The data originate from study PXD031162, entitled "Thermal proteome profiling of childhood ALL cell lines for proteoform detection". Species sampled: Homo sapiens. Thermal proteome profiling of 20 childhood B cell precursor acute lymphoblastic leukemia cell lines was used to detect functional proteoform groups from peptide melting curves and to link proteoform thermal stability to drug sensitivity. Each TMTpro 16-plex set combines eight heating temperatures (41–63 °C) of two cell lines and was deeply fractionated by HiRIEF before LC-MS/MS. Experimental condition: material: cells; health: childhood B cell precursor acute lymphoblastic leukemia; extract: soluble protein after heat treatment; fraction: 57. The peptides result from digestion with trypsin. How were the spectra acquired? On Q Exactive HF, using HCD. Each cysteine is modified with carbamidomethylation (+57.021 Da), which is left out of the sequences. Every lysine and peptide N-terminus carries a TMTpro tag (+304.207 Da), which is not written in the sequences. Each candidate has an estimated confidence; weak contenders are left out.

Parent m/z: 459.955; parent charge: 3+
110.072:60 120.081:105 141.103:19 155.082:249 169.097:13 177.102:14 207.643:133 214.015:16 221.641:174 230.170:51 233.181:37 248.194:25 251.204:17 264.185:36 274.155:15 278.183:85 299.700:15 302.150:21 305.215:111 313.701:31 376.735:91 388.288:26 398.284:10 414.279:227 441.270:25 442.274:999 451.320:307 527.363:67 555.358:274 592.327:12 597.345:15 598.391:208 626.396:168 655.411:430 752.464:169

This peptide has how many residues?
It contains 7 residues.

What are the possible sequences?
HLAPGFK (0.98)

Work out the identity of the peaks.
110.072 → immonium H
120.081 → immonium F
141.103 → internal AP-CO
155.082 → internal PG
169.097 → internal AP
221.641 → b1(2+)
278.183 → b2(2+)
299.700 → y2(2+)
302.150 → internal PGF
305.215 → intact tag
313.701 → b3(2+)
376.735 → y4(2+)
414.279 → a1
442.274 → b1
451.320 → y1
527.363 → a2
555.358 → b2
598.391 → y2
626.396 → b3
655.411 → y3
752.464 → y4

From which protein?
UPF0696 protein C11orf68 (C11orf68, Q9H3H3), residues 173 to 179.